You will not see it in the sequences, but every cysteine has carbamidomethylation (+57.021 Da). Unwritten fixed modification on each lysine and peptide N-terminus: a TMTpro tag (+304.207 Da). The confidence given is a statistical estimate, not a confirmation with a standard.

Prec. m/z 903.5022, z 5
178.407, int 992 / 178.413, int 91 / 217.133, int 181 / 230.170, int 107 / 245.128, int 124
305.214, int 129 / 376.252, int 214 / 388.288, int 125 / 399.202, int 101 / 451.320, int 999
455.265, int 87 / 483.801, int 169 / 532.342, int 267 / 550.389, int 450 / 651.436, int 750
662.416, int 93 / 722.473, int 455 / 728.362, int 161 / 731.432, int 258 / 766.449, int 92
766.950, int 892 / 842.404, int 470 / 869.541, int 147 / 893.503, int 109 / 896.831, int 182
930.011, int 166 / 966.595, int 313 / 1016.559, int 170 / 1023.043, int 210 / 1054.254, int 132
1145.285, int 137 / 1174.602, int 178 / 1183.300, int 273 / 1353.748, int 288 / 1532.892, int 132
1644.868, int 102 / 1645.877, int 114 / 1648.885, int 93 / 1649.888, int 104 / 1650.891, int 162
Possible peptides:
* APASKPETAAPNDAN(deam)GTAKPPFLSGENPFATVK, very likely, 85%
Molecular formula: C178[13C]28H326N42[15N]8O61 | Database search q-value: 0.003 | Organism: Homo sapiens | Precursor neutral mass: 4512.475 Da | Order not fixed by the main ion series: P2-K5, P6-A9, P11-D13, A14-N15, G16-F22, S24-E26
Identified fragments: 217.133 PF-28 internal, 245.128 PF internal, 305.214 whole tag, 376.252 b1, 451.320 y1, 455.265 PPFL internal, 483.801 y6^2, 532.342 b5^2, 550.389 y2, 651.436 y3, 662.416 GTAK internal, 722.473 y4, 731.432 b9^2, 766.950 b10^2, 869.541 y5, 930.011 b13^2, 966.595 y6, 1016.559 b22^3, 1023.043 b15^2, 1054.254 b23^3, 1145.285 b26^3, 1183.300 b27^3, 1532.892 b10

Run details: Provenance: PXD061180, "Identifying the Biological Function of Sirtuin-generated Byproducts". Material from Homo sapiens was analysed. Recorded for this sample: strain: HCT116; material: cell lysate; extract: soluble fraction after 48-58 °C heat gradient; multiplexed treatments: water control, O-acetyl-ADP-ribose, ADP-ribose, nicotinamide, NAD, AMP (1 mM each). For digestion, trypsin was used. Mass spectrometer: Orbitrap Fusion Lumos. Fragmentation method: HCD.